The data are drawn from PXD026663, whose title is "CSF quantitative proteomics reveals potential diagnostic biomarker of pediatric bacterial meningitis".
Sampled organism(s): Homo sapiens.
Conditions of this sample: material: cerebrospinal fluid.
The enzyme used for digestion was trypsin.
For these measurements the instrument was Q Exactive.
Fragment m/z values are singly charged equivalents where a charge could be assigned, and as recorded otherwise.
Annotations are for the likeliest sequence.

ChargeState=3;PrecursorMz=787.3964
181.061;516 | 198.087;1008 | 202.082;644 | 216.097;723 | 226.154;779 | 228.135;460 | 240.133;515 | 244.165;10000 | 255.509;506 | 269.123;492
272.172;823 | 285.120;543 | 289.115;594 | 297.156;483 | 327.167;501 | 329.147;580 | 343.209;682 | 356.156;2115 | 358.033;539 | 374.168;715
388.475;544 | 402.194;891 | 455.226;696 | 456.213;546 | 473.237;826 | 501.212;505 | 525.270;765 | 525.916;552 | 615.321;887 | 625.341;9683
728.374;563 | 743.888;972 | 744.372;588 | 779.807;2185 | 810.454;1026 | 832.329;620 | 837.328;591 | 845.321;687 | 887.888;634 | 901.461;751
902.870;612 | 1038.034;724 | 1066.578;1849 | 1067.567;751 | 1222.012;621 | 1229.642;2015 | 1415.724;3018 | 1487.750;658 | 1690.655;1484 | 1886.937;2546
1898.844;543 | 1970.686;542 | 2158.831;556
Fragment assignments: 272.172 y2 +PR | 343.209 y3 +A | 625.341 y6 +PGQ | 810.454 y7 +K[+57.0215] | 1066.578 y9 +QQ | 1229.642 y10 +Y | 615.321 y10++ | 1415.724 y11 +W | 743.888 y12++ +A | 374.168 b4 | 473.237 b5 +V | 269.123 b3-H2O | 356.156 b4-H2O | 455.226 b5-H2O | 456.213 b5-NH3 | 198.087 internal-SQ-H2O | 202.082 internal-SN | 216.097 internal-SQ | 228.135 internal-NL | 289.115 internal-SSN | 297.156 internal-QAP
Match: ASQSVSSNLAWYQQK[+57.0215]PGQAPR (90%)
Matched intensity: 48%